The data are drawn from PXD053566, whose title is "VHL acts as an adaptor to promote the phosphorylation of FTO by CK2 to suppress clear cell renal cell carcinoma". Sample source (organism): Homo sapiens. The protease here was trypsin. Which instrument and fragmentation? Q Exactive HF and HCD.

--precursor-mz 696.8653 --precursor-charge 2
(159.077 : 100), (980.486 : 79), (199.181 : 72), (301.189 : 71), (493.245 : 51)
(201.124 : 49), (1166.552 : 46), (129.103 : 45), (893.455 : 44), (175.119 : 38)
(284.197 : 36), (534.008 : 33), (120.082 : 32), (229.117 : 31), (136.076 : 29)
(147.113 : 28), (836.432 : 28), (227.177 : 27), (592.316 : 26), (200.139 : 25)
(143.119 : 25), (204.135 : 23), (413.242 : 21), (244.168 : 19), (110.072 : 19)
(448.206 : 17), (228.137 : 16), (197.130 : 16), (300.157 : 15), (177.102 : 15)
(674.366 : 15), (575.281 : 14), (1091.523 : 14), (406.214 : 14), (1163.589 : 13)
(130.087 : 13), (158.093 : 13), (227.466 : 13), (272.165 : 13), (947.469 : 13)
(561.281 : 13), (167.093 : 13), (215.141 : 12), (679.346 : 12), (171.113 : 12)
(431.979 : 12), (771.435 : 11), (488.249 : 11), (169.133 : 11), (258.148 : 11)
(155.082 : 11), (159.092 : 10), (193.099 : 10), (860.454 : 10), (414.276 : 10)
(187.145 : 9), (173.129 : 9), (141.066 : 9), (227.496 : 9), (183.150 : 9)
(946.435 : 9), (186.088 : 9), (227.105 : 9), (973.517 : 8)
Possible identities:
1. [Carbamidomethyl]-ILESGPFVSC[Carbamidomethyl]VK | 75%
2. ILE[Carbamidomethyl]SGPFVSC[Carbamidomethyl]VK | 15%
Protein's organism: Bos taurus
Matched peaks (top candidate): [(120.082, "F immonium"), (129.103, "y(1)-H2O"), (130.087, "y(1)-NH3"), (143.119, "a(1)"), (147.113, "y(1)"), (171.113, "b(1)"), (284.197, "b(2)"), (406.214, "y(3)"), (413.242, "b(3)"), (493.245, "y(4)"), (575.281, "y(5)-NH3"), (592.316, "y(5)"), (836.432, "y(7)"), (893.455, "y(8)"), (980.486, "y(9)"), (1091.523, "y(10)-H2O")]